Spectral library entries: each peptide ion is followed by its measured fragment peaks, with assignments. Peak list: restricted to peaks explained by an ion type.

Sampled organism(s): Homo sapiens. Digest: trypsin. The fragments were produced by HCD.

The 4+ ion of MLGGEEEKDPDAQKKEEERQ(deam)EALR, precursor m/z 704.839
175.118   332 "y1"
217.137   5673 "a2"
228.133   157 "internal-LGG"
244.093   336 "internal-GGE"
245.131   1296 "b2"
387.214   283 "y6 2+"
451.735   1192 "y7 2+"
539.286   2584 "y13 3+"
580.779   392 "y9 2+"
609.977   6264 "y15 3+"
644.826   1019 "y10 2+"
672.079   1161 "y23 4+"
672.333   1535 "y23 4+ 13C"
672.579   1664 "y23 4+ 13C2"
691.017   782 "y17 3+"
700.334   347 "precursor-H2O 4+"
700.578   268 "precursor-NH3 4+"
700.831   869 "precursor-NH3 4+ 13C"
708.869   1324 "y11 2+"
777.044   785 "y19 3+"
808.420   1031 "y13 2+"
820.390   259 "b15-NH3 2+"
839.063   958 "y21 3+"
858.075   10000 "y22 3+"
874.395   421 "b8"
895.769   1935 "y23 3+"
914.466   3381 "y15 2+"
971.969   1167 "y16 2+"
989.423   1917 "b9"
1036.022   785 "y17 2+"
1201.497   298 "b11"
Conf.: very high, 99%

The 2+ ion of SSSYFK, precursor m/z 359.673
120.081   4932 "imm. F"
129.102   6481 "y1-H2O"
130.086   3604 "y1-NH3"
136.076   3619 "imm. Y"
147.076   8248 "a2"
147.113   5622 "y1"
157.061   1867 "b2-H2O"
175.071   3916 "b2"
244.092   1216 "b3-H2O"
263.637   234 "y4-H2O 2+"
276.170   2165 "y2-H2O"
277.153   263 "y2-NH3"
294.181   10000 "y2"
320.124   1545 "internal-SSY-H2O"
338.134   716 "internal-SSY"
380.161   202 "internal-SYF-H2O"
398.169   544 "internal-SYF"
457.247   2603 "y3"
526.267   326 "y4-H2O"
544.276   8363 "y4"
613.299   574 "y5-H2O"
631.307   2784 "y5"
Conf.: very high, 99%